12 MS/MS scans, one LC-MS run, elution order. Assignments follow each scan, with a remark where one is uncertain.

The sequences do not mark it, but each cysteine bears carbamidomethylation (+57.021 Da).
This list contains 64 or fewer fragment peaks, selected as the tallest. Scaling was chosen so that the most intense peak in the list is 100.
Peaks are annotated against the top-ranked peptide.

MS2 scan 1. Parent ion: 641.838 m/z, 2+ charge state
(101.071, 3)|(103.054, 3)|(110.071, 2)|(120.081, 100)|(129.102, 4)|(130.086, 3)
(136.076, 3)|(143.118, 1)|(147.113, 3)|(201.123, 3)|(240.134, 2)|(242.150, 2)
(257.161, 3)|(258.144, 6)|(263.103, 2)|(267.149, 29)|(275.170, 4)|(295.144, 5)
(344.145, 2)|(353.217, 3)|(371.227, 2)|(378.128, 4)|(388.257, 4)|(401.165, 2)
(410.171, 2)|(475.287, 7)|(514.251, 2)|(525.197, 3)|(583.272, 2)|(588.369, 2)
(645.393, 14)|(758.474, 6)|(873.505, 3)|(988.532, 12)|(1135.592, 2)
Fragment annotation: [(147.11, "y1 +K"), (275.17, "y2 +Q"), (388.26, "y3 +L"), (475.29, "y4 +S"), (588.37, "y5 +L"), (645.39, "y6 +G"), (758.47, "y7 +I"), (873.51, "y8 +D"), (988.53, "y9 +D"), (1135.59, "y10 +F"), (295.14, "b2 +FF"), (410.17, "b3 +D"), (525.20, "b4 +D"), (129.10, "y1-H2O"), (130.09, "y1-NH3"), (257.16, "y2-H2O"), (258.14, "y2-NH3"), (371.23, "y3-NH3"), (267.15, "a2"), (201.12, "internal LS"), (242.15, "internal LQ"), (263.10, "internal FD"), (344.15, "internal DDI"), (378.13, "internal FDD"), (401.17, "internal DDIG"), (101.07, "imm Q"), (120.08, "imm F")]
Candidates, best first:
#1 FFDDIGLSLQK: secure

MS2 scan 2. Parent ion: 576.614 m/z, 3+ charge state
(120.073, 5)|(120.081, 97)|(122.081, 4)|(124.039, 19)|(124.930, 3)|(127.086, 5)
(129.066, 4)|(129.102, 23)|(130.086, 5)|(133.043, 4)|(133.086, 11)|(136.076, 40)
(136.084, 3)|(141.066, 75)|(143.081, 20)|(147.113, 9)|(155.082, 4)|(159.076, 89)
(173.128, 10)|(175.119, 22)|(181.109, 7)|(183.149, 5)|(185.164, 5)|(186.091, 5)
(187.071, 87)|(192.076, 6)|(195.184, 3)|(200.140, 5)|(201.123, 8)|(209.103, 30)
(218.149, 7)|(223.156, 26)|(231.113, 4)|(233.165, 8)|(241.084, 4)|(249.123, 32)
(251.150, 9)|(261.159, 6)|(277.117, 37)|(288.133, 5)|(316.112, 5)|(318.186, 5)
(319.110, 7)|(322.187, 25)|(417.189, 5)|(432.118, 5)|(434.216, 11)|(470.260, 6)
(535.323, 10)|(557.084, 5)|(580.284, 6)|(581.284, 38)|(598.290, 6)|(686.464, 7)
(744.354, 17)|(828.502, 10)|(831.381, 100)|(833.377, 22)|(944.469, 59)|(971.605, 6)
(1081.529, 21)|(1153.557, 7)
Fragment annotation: [(175.12, "y1 +R"), (434.22, "y3 +CV"), (581.28, "y4 +F"), (744.35, "y5 +Y"), (831.38, "y6 +S"), (944.47, "y7 +I"), (1081.53, "y8 +H"), (187.07, "b2 +GE"), (316.11, "b3 +E"), (417.19, "y3-NH3"), (209.10, "y3-NH3++"), (159.08, "a2"), (173.13, "internal IS-CO"), (201.12, "internal IS"), (223.16, "internal HI-CO"), (233.17, "internal FL-CO"), (249.12, "internal EF-CO"), (251.15, "internal HI"), (261.16, "internal FL"), (277.12, "internal EF"), (322.19, "internal LAH"), (120.08, "imm F"), (133.04, "imm C(cam)"), (136.08, "imm Y")]
Candidates, best first:
#1 GEEFLAHISYFCVR: secure

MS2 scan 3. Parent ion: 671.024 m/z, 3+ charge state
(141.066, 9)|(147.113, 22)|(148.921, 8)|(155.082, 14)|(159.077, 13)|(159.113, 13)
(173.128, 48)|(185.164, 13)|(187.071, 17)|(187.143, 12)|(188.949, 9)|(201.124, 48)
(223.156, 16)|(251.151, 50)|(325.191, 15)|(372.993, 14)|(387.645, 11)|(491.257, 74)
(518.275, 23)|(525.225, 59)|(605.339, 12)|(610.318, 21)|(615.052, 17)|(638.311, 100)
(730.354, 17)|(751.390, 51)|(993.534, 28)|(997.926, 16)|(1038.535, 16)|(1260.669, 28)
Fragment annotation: [(147.11, "y1 +K"), (518.28, "y4 +HAY"), (993.53, "y8"), (1260.67, "y11 +PGL"), (251.15, "b2 +HL"), (525.23, "b5 +GGC"), (638.31, "b6 +I"), (751.39, "b7 +L"), (223.16, "a2"), (610.32, "a6"), (155.08, "internal PG")]
Candidates, best first:
#1 HLGGCILPGLAQYIHAYK: probable

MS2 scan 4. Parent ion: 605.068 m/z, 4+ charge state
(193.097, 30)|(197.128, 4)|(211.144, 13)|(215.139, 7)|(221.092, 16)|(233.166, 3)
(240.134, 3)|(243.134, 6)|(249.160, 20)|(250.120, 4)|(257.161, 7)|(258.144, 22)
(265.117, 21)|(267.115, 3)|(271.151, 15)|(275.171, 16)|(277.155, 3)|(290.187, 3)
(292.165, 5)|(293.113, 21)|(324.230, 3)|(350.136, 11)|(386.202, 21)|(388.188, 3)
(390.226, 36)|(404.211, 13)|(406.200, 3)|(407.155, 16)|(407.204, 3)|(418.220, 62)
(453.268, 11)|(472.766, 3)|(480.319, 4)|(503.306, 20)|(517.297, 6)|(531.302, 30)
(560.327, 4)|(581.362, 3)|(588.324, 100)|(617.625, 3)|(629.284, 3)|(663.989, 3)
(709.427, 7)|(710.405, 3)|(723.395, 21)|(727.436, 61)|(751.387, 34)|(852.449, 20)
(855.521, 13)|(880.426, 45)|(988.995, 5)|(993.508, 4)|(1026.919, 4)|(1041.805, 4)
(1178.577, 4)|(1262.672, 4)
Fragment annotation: [(275.17, "y2 +QK"), (404.21, "y3 +E"), (517.30, "y4 +I"), (727.44, "y6 +PL"), (855.52, "y7 +K"), (271.15, "b2 +RN"), (418.22, "b3 +F"), (531.30, "b4 +I"), (588.32, "b5 +G"), (751.39, "b6 +Y"), (880.43, "b7 +E"), (993.51, "b8 +L"), (257.16, "y2-H2O"), (258.14, "y2-NH3"), (386.20, "y3-H2O"), (709.43, "y6-H2O"), (710.41, "y6-NH3"), (390.23, "a3"), (503.31, "a4"), (560.33, "a5"), (723.40, "a6"), (193.10, "internal GY-CO"), (211.14, "internal PL"), (215.14, "internal EL-CO"), (221.09, "internal GY"), (243.13, "internal EL"), (249.16, "internal LY-CO"), (265.12, "internal YE-CO"), (277.16, "internal LY"), (292.17, "internal YK"), (293.11, "internal YE"), (324.23, "internal PLI"), (350.14, "internal GYE"), (407.16, "internal YEN"), (453.27, "internal PLIE")]
Candidates, best first:
#1 RNFIGYELYENYKPLIEQK: secure

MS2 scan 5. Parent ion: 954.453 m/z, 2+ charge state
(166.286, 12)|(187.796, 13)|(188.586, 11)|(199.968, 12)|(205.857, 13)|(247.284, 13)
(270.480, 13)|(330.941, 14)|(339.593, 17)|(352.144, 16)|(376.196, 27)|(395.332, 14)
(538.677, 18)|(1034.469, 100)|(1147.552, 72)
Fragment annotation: [(376.20, "y3 +SNR"), (1034.47, "y9"), (1147.55, "y10 +I")]
Candidates, best first:
#1 STLADCLIAECNAISNR: uncertain

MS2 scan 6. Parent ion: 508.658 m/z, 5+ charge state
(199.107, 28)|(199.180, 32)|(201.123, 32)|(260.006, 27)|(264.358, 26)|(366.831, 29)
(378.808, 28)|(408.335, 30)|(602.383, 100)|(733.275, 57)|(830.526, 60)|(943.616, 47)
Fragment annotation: [(733.28, "y5"), (830.53, "b8"), (943.62, "b9 +I")]
Candidates, best first:
#1 KLHIPIAGIVENMGSFVCEHCK: uncertain

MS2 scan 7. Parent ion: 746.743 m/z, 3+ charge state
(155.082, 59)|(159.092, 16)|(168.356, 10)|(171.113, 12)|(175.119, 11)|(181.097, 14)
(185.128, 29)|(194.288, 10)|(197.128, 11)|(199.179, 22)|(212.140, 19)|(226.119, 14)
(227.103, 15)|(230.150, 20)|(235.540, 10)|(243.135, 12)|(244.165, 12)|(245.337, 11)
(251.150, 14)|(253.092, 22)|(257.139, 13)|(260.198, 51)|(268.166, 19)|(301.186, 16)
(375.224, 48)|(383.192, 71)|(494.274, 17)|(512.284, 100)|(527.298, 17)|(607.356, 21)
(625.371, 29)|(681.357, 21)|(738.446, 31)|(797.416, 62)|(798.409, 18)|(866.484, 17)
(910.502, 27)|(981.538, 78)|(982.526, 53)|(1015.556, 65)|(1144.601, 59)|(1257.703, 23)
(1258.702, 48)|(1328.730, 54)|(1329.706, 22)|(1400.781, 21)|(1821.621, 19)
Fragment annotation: [(260.20, "y2 +KI"), (375.22, "y3 +D"), (512.28, "y4 +H"), (625.37, "y5 +L"), (738.45, "y6 +L"), (1015.56, "y8 +NY"), (1144.60, "y9 +E"), (1328.73, "y11 +AL"), (230.15, "b2 +KT"), (797.42, "b9"), (910.50, "b10 +I"), (981.54, "b11 +A"), (494.27, "y4-H2O"), (607.36, "y5-H2O"), (212.14, "b2-H2O"), (155.08, "internal PG"), (171.11, "internal GL"), (185.13, "internal IA"), (243.14, "internal LE"), (251.15, "internal LH"), (253.09, "internal HD"), (268.17, "internal PGL"), (383.19, "internal PGLD"), (527.30, "internal YLLH")]
Candidates, best first:
#1 KTPGLDGAGIALENYLLHDKI: secure

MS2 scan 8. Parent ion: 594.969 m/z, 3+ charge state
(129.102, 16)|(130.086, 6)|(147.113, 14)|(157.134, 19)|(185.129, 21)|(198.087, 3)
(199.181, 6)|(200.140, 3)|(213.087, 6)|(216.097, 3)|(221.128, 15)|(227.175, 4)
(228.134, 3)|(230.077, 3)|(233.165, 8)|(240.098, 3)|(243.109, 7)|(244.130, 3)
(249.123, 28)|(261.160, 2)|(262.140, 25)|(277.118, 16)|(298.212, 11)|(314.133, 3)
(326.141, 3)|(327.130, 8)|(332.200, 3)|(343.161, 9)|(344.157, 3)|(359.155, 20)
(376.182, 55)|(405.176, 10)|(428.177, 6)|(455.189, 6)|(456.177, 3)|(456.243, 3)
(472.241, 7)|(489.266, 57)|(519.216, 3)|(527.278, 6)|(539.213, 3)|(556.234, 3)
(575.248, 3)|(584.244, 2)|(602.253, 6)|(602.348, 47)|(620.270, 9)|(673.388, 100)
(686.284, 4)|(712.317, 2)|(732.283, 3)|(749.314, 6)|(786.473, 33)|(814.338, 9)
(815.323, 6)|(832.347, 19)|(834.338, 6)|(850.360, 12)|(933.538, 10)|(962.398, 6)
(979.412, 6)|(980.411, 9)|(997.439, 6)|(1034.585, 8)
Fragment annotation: [(147.11, "y1 +K"), (262.14, "y2 +D"), (376.18, "y3 +N"), (489.27, "y4 +L"), (602.35, "y5 +L"), (673.39, "y6 +A"), (786.47, "y7 +L"), (933.54, "y8 +F"), (1034.59, "y9 +T"), (277.12, "b2 +FE"), (405.18, "b3 +Q"), (519.22, "b4 +N"), (620.27, "b5 +T"), (749.31, "b6 +E"), (850.36, "b7 +T"), (129.10, "y1-H2O"), (130.09, "y1-NH3"), (244.13, "y2-H2O"), (359.16, "y3-NH3"), (472.24, "y4-NH3"), (602.25, "b5-H2O"), (732.28, "b6-NH3"), (832.35, "b7-H2O"), (979.41, "b8-H2O"), (249.12, "a2"), (157.13, "internal LA-CO"), (185.13, "internal LA"), (198.09, "internal NT-H2O"), (199.18, "internal LL-CO"), (200.14, "internal LN-CO"), (216.10, "internal NT"), (227.18, "internal LL"), (228.13, "internal LN"), (230.08, "internal ND"), (233.17, "internal FL-CO"), (243.11, "internal QN"), (261.16, "internal FL"), (298.21, "internal LAL"), (332.20, "internal FLA"), (343.16, "internal LND"), (344.16, "internal QNT"), (456.24, "internal LLND")]
Candidates, best first:
#1 FEQNTETFLALLNDK: secure

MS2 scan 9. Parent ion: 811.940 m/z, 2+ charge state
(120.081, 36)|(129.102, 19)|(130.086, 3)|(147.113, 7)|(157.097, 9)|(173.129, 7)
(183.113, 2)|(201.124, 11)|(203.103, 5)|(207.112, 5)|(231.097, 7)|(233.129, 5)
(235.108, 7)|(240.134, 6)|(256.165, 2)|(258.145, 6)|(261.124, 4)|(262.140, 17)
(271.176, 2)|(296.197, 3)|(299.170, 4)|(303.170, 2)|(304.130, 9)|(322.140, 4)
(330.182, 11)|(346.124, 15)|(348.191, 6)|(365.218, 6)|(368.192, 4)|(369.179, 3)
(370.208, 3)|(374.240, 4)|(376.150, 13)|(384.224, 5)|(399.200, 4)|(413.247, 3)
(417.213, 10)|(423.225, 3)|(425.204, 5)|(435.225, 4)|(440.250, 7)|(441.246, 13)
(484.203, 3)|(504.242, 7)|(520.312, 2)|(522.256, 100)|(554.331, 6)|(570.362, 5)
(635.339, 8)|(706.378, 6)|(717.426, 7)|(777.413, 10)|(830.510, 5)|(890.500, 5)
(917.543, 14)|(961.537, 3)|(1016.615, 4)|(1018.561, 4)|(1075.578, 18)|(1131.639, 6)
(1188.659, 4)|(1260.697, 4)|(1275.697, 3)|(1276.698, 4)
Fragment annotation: [(147.11, "y1 +K"), (262.14, "y2 +D"), (425.20, "y3 +Y"), (522.26, "y4 +P"), (635.34, "y5 +I"), (706.38, "y6 +A"), (777.41, "y7 +A"), (890.50, "y8 +I"), (961.54, "y9 +A"), (1018.56, "y10 +G"), (1075.58, "y11 +G"), (1188.66, "y12 +L"), (1275.70, "y13 +S"), (201.12, "b2 +LS"), (348.19, "b3 +F"), (435.23, "b4 +S"), (129.10, "y1-H2O"), (130.09, "y1-NH3"), (504.24, "y4-H2O"), (183.11, "b2-H2O"), (330.18, "b3-H2O"), (417.21, "b4-H2O"), (173.13, "a2"), (207.11, "internal SF-CO"), (233.13, "internal PY-CO"), (235.11, "internal SF"), (240.13, "internal SLG-H2O"), (256.17, "internal AIA"), (258.15, "internal SLG"), (261.12, "internal PY"), (299.17, "internal LGGA"), (304.13, "internal SFS-H2O"), (322.14, "internal SFS"), (376.15, "internal PYD"), (120.08, "imm F"), (1276.70, "y13 iso1")]
Candidates, best first:
#1 LSFSLGGAIAAIPYDK: secure

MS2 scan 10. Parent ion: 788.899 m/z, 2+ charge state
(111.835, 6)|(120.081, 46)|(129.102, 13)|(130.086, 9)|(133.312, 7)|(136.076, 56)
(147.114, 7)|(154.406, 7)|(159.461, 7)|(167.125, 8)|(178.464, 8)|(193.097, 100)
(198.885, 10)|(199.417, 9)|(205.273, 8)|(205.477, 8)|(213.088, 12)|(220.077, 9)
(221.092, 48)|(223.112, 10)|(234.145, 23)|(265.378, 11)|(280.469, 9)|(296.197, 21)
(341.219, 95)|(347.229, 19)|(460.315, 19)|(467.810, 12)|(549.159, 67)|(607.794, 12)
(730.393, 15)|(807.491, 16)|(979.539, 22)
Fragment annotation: [(147.11, "y1 +K"), (234.15, "y2 +S"), (347.23, "y3 +L"), (460.32, "y4 +L"), (807.49, "y7 +SLF"), (221.09, "b2 +GY"), (129.10, "y1-H2O"), (130.09, "y1-NH3"), (193.10, "a2"), (120.08, "imm F"), (136.08, "imm Y")]
Candidates, best first:
#1 GYEAFSDSLFLLSK: probable

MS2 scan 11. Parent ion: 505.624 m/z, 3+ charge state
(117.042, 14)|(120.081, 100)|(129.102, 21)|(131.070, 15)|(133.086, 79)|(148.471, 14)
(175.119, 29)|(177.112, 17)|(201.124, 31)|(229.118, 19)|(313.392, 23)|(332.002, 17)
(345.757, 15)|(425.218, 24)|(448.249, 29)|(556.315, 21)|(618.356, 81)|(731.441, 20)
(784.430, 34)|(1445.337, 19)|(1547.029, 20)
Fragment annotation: [(175.12, "y1 +R"), (448.25, "y4 +ATT"), (618.36, "y6 +IG"), (731.44, "y7 +L"), (229.12, "b2 +ID"), (784.43, "b7"), (201.12, "a2"), (556.32, "internal PPFTL"), (120.08, "imm F")]
Candidates, best first:
#1 IDLPPFTLIGATTR: probable

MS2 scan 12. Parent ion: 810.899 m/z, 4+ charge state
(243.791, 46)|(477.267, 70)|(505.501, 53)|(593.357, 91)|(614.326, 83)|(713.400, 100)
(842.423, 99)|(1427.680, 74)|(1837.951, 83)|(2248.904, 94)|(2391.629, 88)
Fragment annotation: [(614.33, "y5"), (713.40, "y6 +V"), (842.42, "y7 +E")]
Candidates, best first:
#1 AAGLPAGYNLAVPYYATNYNGWAEVENPVR: uncertain

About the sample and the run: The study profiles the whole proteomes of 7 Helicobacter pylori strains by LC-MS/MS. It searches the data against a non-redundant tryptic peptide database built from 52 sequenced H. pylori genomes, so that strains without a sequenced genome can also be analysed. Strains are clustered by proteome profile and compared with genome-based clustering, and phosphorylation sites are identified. The sample: organism: Helicobacter pylori. The enzyme used for digestion was trypsin.